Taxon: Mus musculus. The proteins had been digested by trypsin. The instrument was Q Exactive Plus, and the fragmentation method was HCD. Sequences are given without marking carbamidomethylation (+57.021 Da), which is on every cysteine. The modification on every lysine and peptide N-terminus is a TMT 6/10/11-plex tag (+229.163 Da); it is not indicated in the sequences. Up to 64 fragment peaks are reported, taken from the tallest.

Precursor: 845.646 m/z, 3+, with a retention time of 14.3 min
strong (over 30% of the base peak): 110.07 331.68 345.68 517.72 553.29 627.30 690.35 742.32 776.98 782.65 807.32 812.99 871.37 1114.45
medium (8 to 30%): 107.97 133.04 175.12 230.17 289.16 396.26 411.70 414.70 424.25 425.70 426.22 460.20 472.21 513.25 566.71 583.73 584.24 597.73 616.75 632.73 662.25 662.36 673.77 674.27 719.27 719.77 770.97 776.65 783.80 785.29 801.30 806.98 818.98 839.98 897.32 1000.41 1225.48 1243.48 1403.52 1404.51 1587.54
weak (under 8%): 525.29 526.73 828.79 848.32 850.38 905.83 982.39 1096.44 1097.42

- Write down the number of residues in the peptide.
  Number of residues: 18.

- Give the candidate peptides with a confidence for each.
  GHEHCS(+79.97)DCENEEDNSHNR
Confidence in the match: 99%

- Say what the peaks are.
  * 812.99 = precursor-98^3
* 553.29 = b3
* 345.68 = b4^2
* 690.35 = b4
* 627.30 = y5
* 110.07 = imm. H
* 517.72 = b7-98^2
* 871.37 = y7
* 742.32 = y6
* 1114.45 = y9
* 424.25 = b2
* 425.70 = b5^2
* 289.16 = y2
* 175.12 = y1
* 1000.41 = y8
* 513.25 = y4
* 460.20 = b6-98^2
* 839.98 = precursor-17^3
* 1243.48 = y10
* 719.77 = b10-98^2 M+1
* 1403.52 = y11
* 426.22 = y3
* 566.71 = b7^2
* 662.25 = b9-98^2
* 662.36 = a4
* 230.17 = cleaved tag
* 719.27 = b10-98^2
* 133.04 = imm. C(cam)
* 783.80 = b11-98^2
* 597.73 = b8-98^2
* 396.26 = a2
* 1225.48 = y10-18
* 982.39 = y8-18
* 848.32 = b12-98^2
* 850.38 = b5
* 525.29 = a3
* 905.83 = b13-98^2
* 1097.42 = y9-17
* 1096.44 = y9-18

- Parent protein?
  Glycylpeptide N-tetradecanoyltransferase 1 (Nmt1, O70310), residues 26 to 43.

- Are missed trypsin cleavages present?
  No.